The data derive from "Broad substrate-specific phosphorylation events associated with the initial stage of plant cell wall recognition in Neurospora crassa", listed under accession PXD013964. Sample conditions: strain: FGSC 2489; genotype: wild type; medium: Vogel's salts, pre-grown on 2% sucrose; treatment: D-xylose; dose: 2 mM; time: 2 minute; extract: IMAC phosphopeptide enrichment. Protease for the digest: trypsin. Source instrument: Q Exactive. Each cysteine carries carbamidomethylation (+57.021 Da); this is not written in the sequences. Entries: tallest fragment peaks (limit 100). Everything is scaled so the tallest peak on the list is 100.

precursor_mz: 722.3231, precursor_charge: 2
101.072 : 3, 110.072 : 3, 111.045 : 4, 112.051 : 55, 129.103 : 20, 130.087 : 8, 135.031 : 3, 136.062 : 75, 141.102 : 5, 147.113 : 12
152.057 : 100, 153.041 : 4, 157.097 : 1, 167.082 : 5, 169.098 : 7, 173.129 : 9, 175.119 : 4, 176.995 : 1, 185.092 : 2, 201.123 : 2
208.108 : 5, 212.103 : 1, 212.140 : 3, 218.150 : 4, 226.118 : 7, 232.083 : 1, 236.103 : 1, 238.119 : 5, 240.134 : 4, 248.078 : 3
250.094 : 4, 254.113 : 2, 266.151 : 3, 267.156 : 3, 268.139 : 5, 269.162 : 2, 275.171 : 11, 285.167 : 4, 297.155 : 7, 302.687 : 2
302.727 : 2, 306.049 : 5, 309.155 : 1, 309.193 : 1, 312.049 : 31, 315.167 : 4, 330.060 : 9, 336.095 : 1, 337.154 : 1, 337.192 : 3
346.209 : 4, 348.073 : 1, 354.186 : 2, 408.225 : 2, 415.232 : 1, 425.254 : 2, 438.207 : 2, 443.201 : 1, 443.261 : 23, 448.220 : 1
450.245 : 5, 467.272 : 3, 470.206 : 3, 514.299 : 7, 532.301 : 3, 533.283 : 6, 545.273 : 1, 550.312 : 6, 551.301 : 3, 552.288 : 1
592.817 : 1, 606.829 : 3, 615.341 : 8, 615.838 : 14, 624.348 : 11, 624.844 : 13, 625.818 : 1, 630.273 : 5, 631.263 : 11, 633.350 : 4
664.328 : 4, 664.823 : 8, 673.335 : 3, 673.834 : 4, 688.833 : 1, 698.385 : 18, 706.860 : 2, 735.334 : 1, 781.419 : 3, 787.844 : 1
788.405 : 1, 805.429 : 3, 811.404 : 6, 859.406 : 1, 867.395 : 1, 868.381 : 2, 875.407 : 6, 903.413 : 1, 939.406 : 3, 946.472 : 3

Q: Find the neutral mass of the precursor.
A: The expression (m/z − 1.00728) × 2 evaluates to 1442.632 Da.

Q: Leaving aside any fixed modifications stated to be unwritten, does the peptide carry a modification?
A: Yes, report phosphorylation on S3 and phosphorylation on T5.

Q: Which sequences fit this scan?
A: {"QRS[Phospho]IT[Phospho]PSAPAGAK": 0.99}

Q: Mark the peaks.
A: 101.072 (a1), 129.103 (y1-H2O), 130.087 (y1-NH3), 147.113 (y1), 201.123 (y2-NH3), 218.150 (y2), 267.156 (b2-H2O), 268.139 (b2-NH3), 275.171 (y3), 285.167 (b2), 346.209 (y4), 354.186 (b3-H3PO4), 443.261 (y5), 467.272 (b4-H3PO4), 514.299 (y6), 673.335 (precursor-H3PO4^2+), 673.834 (precursor-H3PO4^2+ iso1), 698.385 (y8), 781.419 (y9-H3PO4), 903.413 (b8-H3PO4)